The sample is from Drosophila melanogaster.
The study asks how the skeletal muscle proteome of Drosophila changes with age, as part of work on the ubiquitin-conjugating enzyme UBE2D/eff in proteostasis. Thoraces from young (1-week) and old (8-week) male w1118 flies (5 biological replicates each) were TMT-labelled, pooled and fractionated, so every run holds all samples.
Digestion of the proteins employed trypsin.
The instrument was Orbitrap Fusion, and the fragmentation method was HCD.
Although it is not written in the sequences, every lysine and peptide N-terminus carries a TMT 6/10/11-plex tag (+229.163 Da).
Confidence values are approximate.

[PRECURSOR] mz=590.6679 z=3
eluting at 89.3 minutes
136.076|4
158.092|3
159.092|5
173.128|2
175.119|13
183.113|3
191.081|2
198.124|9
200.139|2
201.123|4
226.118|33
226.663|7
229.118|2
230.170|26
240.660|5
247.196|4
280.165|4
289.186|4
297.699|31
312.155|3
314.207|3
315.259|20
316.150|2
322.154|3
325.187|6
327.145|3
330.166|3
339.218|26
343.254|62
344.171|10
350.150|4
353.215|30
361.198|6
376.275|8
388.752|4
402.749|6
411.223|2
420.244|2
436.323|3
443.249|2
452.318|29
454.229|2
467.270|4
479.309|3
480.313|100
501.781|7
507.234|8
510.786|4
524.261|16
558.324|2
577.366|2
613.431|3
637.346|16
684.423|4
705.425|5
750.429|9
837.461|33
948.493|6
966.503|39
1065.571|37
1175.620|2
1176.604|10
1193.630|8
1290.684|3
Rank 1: LHPQVESLIYWR, secure, 99%
Theoretical neutral mass: 1768.9827 Da | Error: -0.5 ppm | Bonds covered: 11 of 11 | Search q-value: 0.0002 | Observed mass: 1768.982 Da | Order taken from the database: none
Identified fragments:
136.076|4 <immonium Y>
158.092|3 <y1-NH3+>
159.092|5 <immonium W>
173.128|2 <int. SL-CO>
175.119|13 <y1+>
183.113|3 <int. SL-H2O>
191.081|2 <?>
198.124|9 <int. PQ-CO>
200.139|2 <?>
201.123|4 <int. SL>
226.118|33 <int. PQ>
226.663|7 <?>
229.118|2 <int. VE>
230.170|26 <tag ion>
240.660|5 <b2++>
247.196|4 <?>
280.165|4 <?>
289.186|4 <b3++>
297.699|31 <?>
312.155|3 <int. ESL-H2O>
314.207|3 <int. SLI>
315.259|20 <a1+>
316.150|2 <int. VES>
322.154|3 <int. YW-CO>
325.187|6 <int. PQV>
327.145|3 <?>
330.166|3 <int. ESL>
339.218|26 <?>
343.254|62 <b1+>
344.171|10 <y2-NH3+>
350.150|4 <int. YW>
353.215|30 <b4++>
361.198|6 <y2+>
376.275|8 <?>
388.752|4 <?>
402.749|6 <b5++>
411.223|2 <?>
420.244|2 <?>
436.323|3 <?>
443.249|2 <int. ESLI>
452.318|29 <a2+>
454.229|2 <int. PQVE>
467.270|4 <b6++>
479.309|3 <?>
480.313|100 <b2+>
501.781|7 <b7-H2O++>
507.234|8 <y3-NH3+>
510.786|4 <b7++>
524.261|16 <y3+>
558.324|2 <b8-H2O++>
577.366|2 <b3+>
613.431|3 <?>
637.346|16 <y4+>
684.423|4 <?>
705.425|5 <b4+>
750.429|9 <y5+>
837.461|33 <y6+>
948.493|6 <y7-H2O+>
966.503|39 <y7+>
1065.571|37 <y8+>
1175.620|2 <y9-H2O+>
1176.604|10 <y9-NH3+>
1193.630|8 <y9+>
1290.684|3 <y10+>